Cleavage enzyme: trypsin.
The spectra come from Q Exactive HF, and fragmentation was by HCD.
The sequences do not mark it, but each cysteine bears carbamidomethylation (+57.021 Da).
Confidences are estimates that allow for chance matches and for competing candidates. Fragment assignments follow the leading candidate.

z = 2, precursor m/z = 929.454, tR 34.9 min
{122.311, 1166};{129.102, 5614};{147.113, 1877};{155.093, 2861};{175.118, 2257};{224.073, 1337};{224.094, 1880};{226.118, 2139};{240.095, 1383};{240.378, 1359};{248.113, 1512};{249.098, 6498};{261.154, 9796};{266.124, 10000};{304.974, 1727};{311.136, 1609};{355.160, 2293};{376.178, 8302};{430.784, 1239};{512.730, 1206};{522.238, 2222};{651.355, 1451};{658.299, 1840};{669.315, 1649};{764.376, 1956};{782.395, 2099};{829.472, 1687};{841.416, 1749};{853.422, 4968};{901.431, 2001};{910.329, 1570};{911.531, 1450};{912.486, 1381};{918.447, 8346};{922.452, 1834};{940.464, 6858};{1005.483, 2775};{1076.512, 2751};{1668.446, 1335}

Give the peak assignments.
129.102 [y(1)-H2O]; 147.113 [y(1)]; 248.113 [b(2)-H2O]; 249.098 [b(2)-NH3]; 261.154 [y(2)]; 266.124 [b(2)]; 376.178 [y(3)]; 522.238 [b(4)]; 669.315 [b(5)]; 764.376 [y(7)]; 782.395 [b(6)]; 853.422 [b(7)]; 901.431 [y(9)-NH3]; 918.447 [y(9)]; 922.452 [b(8)-H2O]; 940.464 [b(8)]; 1005.483 [y(10)]; 1076.512 [y(11)]

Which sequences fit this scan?
HQQQFLASPGSSTIDNK
Confidence: 99%
Competing matches: none close

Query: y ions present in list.
y1, y2, y3, y7, y9, y10 and y11.

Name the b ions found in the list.
b2, b4, b5, b6, b7 and b8.

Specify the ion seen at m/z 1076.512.
The m/z 1076.512 peak is y(11), meaning the last 11 residues (ASPGSSTIDNK), charge 1+.

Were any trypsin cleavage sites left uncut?
Zero.